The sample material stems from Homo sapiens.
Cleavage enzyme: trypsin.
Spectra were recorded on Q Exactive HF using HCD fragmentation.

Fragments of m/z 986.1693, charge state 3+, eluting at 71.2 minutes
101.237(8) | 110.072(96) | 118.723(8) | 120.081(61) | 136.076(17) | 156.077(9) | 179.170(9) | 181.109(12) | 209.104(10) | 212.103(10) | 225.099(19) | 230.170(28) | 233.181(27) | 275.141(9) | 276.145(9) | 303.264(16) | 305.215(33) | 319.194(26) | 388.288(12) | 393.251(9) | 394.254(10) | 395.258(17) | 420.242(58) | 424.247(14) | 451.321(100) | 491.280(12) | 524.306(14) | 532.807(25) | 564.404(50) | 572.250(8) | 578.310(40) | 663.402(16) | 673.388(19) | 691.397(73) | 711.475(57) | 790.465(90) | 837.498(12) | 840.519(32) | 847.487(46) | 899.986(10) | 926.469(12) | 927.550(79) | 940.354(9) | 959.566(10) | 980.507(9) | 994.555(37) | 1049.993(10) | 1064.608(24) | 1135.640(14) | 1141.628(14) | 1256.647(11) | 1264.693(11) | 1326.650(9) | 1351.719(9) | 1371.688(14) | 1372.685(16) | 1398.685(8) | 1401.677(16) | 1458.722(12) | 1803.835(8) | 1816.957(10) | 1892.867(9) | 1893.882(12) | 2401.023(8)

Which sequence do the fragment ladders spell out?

A neutral mass of 2955.486 Da follows from the precursor at m/z 986.1693 with charge 3+.

y ions read from the C-terminal end; the starting point is water plus a proton (19.018):
y1 451.321: +432.303 = K(+304.21)
y2 564.404: +113.083 = L/I
y3 711.475: +147.071 = F
y4 840.519: +129.044 = E
y5 927.550: +87.031 = S
y6 1064.608: +137.058 = H
y7 1135.640: +71.032 = A
y8 1264.693: +129.053 = E
y9 1351.719: +87.026 = S
Subtract the last y ion from the whole peptide (MH+): 1604.77 = a stretch of undetermined residues

b series from the N-terminal end, starting value H+ (1.007):
b1 420.242: +419.235 = D with the terminal +304.21
b2 491.280: +71.038 = A
b3 578.310: +87.030 = S
b4 691.397: +113.087 = L/I
b5 790.465: +99.068 = V
b6 847.487: +57.022 = G
b7 994.555: +147.068 = F
b8 1141.628: +147.073 = F
b9 1256.647: +115.019 = D
b10 1371.688: +115.041 = D
b11 1458.722: +87.034 = S

From b 1458.722, y 1351.719 and the neutral mass: 147.06 = F

Match: [TMTpro]-DASIVGFFDDSFSEAHSEFLK[TMTpro], calculated mass 2955.479 Da. Note that the steps do not separate L from I.

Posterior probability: 99%
Explained peaks:
m/z 110.07: immonium H
m/z 120.08: immonium F
m/z 181.11: internal-AH-CO
m/z 209.10: internal-AH
m/z 225.10: internal-HS
m/z 305.22: intact tag
m/z 420.24: b1
m/z 451.32: y1
m/z 491.28: b2
m/z 532.81: y6²⁺
m/z 564.40: y2
m/z 578.31: b3
m/z 663.40: a4
m/z 673.39: b4-H2O
m/z 691.40: b4
m/z 711.48: y3
m/z 790.47: b5
m/z 840.52: y4
m/z 847.49: b6
m/z 927.55: y5
m/z 994.56: b7
m/z 1049.99: b17-H2O²⁺
m/z 1064.61: y6
m/z 1135.64: y7
m/z 1141.63: b8
m/z 1256.65: b9
m/z 1264.69: y8
m/z 1351.72: y9
m/z 1371.69: b10
m/z 1372.69: b10 13C
m/z 1458.72: b11
m/z 1803.84: b14-H2O